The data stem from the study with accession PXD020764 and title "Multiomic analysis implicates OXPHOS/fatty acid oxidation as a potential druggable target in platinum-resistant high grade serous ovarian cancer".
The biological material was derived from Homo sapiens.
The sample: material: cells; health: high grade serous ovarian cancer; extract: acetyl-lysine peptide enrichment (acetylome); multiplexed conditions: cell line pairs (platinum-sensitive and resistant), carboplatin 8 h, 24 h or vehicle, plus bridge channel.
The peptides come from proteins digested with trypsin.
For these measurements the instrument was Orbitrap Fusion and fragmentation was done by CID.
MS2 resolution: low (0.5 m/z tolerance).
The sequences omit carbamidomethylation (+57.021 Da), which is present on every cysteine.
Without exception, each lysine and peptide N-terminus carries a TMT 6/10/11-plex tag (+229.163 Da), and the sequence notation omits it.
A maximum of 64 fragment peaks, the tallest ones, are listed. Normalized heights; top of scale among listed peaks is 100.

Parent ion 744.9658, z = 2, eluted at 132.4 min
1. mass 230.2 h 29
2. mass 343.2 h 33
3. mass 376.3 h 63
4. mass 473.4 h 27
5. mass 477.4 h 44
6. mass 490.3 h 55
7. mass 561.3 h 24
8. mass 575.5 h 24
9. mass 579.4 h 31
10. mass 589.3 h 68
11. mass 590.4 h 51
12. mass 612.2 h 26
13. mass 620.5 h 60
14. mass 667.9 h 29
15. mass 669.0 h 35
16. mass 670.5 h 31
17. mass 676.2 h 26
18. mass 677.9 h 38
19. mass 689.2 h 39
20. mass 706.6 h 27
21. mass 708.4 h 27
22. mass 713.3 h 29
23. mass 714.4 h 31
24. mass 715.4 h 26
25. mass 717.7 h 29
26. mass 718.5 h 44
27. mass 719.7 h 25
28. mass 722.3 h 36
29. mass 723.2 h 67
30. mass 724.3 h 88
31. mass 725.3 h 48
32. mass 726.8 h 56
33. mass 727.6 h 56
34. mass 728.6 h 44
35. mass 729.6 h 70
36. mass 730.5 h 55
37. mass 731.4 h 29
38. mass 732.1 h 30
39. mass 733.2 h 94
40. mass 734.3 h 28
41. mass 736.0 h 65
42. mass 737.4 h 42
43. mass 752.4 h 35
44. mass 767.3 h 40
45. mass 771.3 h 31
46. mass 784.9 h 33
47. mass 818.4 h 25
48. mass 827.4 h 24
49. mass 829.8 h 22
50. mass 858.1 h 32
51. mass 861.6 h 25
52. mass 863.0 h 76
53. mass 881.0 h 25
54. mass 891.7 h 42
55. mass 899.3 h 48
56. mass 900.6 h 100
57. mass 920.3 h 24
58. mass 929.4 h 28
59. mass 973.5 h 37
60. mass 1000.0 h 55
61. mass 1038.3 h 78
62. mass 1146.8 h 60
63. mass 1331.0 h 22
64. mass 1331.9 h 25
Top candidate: IFVYFITK, probability 0.99
Modifications: only the fixed ones | Molecular formula: C70[13C]8H119N11[15N]2O15 | Calculated monoisotopic mass: 1487.9158 Da | Precursor mass error: +0.9 ppm | Protein's organism: Homo sapiens | Precursor neutral mass: 1487.917 Da | Order not fixed by the main ion series: F5-I6
Peak annotations: y(1) 376.3, y(2) 477.4, y(4) 737.4, y(5) 900.6, y(7) 1146.8, b(1) 343.2, b(2) 490.3, b(3) 589.3, b(4) 752.4, a(3) 561.3, p-H2O²⁺ 736.0